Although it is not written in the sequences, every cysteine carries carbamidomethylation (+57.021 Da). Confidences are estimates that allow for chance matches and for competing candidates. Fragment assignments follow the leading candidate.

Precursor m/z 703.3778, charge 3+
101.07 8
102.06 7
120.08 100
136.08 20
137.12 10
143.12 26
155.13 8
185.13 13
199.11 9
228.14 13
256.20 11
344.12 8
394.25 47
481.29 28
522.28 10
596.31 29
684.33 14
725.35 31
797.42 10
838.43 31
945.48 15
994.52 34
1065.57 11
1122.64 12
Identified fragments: 155.13 (y1), 394.25 (y4), 481.29 (y5), 596.31 (y6), 725.35 (y7), 838.43 (y8), 994.52 (y10), 1065.57 (y11), 185.13 (b2), 684.33 (b8), 797.42 (b9), 137.12 (y1-H2O), 228.14 (int. VAG), 344.12 (int. GGND), 102.06 (E immonium), 120.08 (F immonium)
Plausible peptides:
1) LAGGNDVGIFVAGVLEDSPAAK(+8) (99%)
Modifications: a heavy SILAC label on K22 | Formula: C87[13C]6H150N22[15N]2O31 | Theoretical neutral mass: 2107.1041 Da | Share of listed intensity explained: 78% | Bonds covered: 11 of 21 | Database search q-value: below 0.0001 | Source protein: Tight junction protein 1 (TJP1, Q07157) | Protein positions: 437-458 | Precursor neutral mass: 2107.112 Da

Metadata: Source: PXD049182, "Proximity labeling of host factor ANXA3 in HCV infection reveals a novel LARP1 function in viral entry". Sample conditions: organism: Homo sapiens; hepatitis C virus; strain: Huh7.5; material: cell lysate streptavidin pull-down; extract: biotinylated proteins, streptavidin enrichment, in-gel trypsin digest. The protease used was trypsin. Peptides were fragmented with HCD and the spectra were recorded on Q Exactive.